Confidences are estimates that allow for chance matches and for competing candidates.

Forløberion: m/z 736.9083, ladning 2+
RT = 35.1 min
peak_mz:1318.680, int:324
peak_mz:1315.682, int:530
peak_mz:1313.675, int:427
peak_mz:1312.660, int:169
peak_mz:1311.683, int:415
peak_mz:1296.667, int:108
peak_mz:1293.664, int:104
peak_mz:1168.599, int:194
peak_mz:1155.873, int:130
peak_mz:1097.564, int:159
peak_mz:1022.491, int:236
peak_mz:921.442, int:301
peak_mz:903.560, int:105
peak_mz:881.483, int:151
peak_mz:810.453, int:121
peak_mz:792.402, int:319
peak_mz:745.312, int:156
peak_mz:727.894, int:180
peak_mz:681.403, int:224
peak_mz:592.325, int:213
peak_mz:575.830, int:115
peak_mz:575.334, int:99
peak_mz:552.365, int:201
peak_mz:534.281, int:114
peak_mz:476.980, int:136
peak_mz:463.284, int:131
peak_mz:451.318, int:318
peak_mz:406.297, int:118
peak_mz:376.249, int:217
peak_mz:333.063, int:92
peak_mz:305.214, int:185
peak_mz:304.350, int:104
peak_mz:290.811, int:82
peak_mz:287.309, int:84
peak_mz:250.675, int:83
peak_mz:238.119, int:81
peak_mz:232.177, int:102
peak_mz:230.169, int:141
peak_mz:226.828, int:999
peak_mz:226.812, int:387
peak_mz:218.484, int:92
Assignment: [TMTpro]-ASEAEETK[TMTpro], very high, 99%
Modified residues: a TMTpro tag on the N-terminus and a TMTpro tag on K8
Molecular formula: C50[13C]14H107N11[15N]4O23
Calculated mass: 1471.8015 Da
Protein: Glycoprotein endopeptidase (Bd3788, Q6MGY1)
Order not shown by the fragments: none
Peak labels: tag ion 305.214, b1 376.249, y1 451.318, b2 463.284, y2 552.365, b3 592.325, y3 681.403, prec-H2O++ 727.894, b5 792.402, y4 810.453, y5 881.483, b6 921.442, b7 1022.491, y7 1097.564

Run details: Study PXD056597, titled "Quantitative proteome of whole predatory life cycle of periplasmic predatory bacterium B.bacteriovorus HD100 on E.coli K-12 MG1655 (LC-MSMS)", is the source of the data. The biological material was derived from Bdellovibrio bacteriovorus HD100. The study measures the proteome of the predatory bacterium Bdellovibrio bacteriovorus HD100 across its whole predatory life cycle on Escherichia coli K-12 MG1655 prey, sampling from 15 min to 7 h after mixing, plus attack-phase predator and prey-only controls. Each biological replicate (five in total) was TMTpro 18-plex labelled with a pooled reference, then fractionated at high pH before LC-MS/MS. Sample conditions: strain: HD100 and K-12 MG1655; material: cell pellet; genotype: wild type; medium: Ca/HEPES buffer. Proteolysis was carried out with trypsin. Acquired on Orbitrap Fusion Lumos.